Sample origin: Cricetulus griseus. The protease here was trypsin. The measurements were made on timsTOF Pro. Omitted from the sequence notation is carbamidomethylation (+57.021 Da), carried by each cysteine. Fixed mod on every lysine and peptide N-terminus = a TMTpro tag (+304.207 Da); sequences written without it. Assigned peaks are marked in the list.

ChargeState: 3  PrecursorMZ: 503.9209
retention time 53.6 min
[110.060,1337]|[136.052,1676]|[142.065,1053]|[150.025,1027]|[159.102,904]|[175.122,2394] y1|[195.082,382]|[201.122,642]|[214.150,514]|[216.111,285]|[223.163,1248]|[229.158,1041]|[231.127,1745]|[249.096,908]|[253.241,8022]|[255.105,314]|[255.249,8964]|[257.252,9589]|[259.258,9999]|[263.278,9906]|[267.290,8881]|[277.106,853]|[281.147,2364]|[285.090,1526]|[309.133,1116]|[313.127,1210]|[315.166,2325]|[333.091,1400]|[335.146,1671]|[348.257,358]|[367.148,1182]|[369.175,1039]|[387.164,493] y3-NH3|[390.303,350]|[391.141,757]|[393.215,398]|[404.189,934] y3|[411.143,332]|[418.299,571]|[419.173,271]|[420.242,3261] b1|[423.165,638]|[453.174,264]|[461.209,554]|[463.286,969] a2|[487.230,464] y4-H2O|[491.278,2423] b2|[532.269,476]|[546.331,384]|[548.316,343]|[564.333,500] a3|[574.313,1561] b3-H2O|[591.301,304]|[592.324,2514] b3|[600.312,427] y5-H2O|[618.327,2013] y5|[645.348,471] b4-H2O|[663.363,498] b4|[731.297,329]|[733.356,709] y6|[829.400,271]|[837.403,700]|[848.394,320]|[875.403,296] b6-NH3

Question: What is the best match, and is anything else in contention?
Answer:
  DATANDITNDR | firm